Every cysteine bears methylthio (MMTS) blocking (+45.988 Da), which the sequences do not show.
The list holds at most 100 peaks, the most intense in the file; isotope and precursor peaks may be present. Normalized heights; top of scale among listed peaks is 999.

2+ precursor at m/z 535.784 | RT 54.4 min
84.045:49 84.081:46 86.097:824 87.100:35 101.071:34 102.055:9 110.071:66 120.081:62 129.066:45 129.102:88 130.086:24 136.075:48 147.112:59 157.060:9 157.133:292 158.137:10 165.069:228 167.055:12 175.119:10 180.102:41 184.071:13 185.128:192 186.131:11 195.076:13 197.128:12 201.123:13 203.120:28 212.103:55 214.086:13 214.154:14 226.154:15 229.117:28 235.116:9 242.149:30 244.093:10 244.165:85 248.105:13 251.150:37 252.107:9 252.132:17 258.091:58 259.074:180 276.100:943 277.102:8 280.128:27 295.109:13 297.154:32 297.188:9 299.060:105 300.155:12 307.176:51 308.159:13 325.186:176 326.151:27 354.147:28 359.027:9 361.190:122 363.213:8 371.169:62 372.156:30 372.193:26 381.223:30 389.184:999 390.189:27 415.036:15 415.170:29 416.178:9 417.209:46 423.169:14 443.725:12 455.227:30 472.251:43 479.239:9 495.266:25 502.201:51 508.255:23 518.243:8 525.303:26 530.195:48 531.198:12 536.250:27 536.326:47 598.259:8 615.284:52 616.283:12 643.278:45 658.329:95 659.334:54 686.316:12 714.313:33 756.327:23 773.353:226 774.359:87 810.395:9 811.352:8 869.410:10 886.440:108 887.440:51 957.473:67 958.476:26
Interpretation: LAIDYNHPK [secure, 99%]
Modifications: none | Calculated monoisotopic mass: 1069.5556 Da | Bond coverage: 8 of 8 | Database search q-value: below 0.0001 | Protein: Uncharacterized protein YMR160W (YMR160W, Q03823) | Position in protein: 485-493 | Organism: Saccharomyces cerevisiae | Neutral mass: 1069.553 Da
Annotated peaks: 86.097 [Imm-L/I]; 157.133 [a2]; 773.353 [y6]; 185.128 [b2]; 886.440 [y7]; 658.329 [y5]; 129.102 [y1-H2O]; 774.359 [y6 iso1]; 244.165 [y2]; 957.473 [y8]; 110.071 [Imm-H]; 147.112 [y1]; 659.334 [y5 iso1]; 887.440 [y7 iso1]; 530.195 [internal-DYNH]; 136.075 [Imm-Y]; 84.081 [Imm-K-NH3]; 87.100 [Imm-L/I iso1]; 381.223 [y3]; 415.170 [internal-YNH]; 958.476 [y8 iso1]; 495.266 [y4]; 130.086 [y1-NH3]; 756.327 [y6-NH3]; 226.154 [y2-H2O]; 443.725 [y7 2+]; 531.198 [internal-DYNH iso1]; 300.155 [internal-AID]; 186.131 [b2 iso1]; 158.137 [a2 iso1]; 869.410 [y7-NH3]; 479.239 [y8 2+]; 416.178 [internal-YNH iso1]; 363.213 [y3-H2O]

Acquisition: Sample organism: Saccharomyces cerevisiae. Experimental condition: material: whole cell lysate, affinity pulldown eluate; medium: YPD; time: mid-exponential phase. The peptides come from proteins digested with trypsin. Instrument for these spectra: Q Exactive.